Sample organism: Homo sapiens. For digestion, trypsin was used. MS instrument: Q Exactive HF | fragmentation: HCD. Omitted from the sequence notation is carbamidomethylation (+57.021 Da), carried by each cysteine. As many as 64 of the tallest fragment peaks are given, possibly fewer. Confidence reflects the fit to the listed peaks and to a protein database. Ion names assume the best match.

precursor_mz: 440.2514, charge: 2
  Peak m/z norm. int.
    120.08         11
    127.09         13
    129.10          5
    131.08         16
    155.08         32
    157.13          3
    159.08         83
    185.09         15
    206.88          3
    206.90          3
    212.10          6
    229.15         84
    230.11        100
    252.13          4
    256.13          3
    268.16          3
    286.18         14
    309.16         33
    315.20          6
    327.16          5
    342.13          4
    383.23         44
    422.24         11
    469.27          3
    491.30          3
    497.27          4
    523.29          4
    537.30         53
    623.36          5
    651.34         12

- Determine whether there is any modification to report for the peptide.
  Modifications to report: none.

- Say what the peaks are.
  127.09	PG-CO internal
131.08	a2
155.08	PG internal
159.08	b2
212.10	b3-H2O
229.15	y2
230.11	b3
252.13	PGP internal
268.16	y3-H2O
286.18	y3
309.16	PGPG internal
383.23	y4
422.24	b5-H2O
469.27	a6
497.27	b6
537.30	y6
651.34	b8

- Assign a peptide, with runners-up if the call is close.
  - TGALPGPGPL (prob. 99%)

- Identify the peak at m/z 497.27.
  mz=497.27; ion=b6; description=the first 6 residues (TGALPG), charge 1+